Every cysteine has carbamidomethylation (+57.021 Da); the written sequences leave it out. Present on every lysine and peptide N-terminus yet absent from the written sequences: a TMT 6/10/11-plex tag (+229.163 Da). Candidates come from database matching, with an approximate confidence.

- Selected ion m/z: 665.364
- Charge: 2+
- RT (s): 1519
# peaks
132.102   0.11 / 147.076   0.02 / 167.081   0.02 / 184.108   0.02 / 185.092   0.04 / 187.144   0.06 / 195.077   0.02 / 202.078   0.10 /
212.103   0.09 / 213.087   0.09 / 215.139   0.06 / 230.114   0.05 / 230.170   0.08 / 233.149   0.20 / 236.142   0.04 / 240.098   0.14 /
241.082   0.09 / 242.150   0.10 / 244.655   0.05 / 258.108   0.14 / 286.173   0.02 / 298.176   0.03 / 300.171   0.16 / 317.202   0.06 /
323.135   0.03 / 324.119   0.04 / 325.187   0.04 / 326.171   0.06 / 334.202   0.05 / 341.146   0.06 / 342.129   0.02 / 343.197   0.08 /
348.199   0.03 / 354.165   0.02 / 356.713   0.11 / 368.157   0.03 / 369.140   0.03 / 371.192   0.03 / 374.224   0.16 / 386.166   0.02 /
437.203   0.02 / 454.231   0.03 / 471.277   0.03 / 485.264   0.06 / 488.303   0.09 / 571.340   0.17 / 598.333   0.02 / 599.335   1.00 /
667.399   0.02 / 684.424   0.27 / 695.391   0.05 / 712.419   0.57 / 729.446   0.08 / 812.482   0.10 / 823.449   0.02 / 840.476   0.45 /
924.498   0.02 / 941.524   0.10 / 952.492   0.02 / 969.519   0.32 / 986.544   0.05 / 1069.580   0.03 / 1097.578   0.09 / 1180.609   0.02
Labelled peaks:
132.102 → y1 +I
233.149 → y2 +T
317.202 → b1 +S
374.224 → b2 +G
471.277 → b3 +P
599.335 → b4 +Q
712.419 → b5 +L
840.476 → b6 +Q
969.519 → b7 +E
1097.578 → b8 +Q
215.139 → y2-H2O
343.197 → y3-H2O
695.391 → b5-NH3
823.449 → b6-NH3
952.492 → b7-NH3
1180.609 → b9-H2O
571.340 → a4
684.424 → a5
812.482 → a6
941.524 → a7
1069.580 → a8
212.103 → internal QT-H2O
230.114 → internal QT
240.098 → internal QE-H2O
242.150 → internal QL
258.108 → internal QE
368.157 → internal QEQ-H2O
371.192 → internal LQE
386.166 → internal QEQ
230.170 → whole tag
Putative IDs: {"SGPQLQEQTI": 0.99}
PTMs: only the fixed ones; Formula: C54[13C]4H97N14[15N]O20; Monoisotopic mass: 1328.7139 Da; Intensity explained: 74%; Termini: one end was not made by the enzyme; Order not fixed by the main ion series: none

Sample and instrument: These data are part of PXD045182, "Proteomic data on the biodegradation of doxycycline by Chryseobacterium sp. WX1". Material from Chryseobacterium sp. P567 was analysed. Cells lysed in 8 M urea/1% SDS with sonication, BCA quantified, reduced, alkylated, digested; peptides TMT-labelled, pooled, fractionated by high-pH C18 UPLC; fractions analysed on Orbitrap Exploris 480. The sample: strain: WX1; material: cells; time: 24 h; medium: doxycycline degradation medium. Digestion enzyme: trypsin. Measured on Orbitrap Exploris 480 (HCD).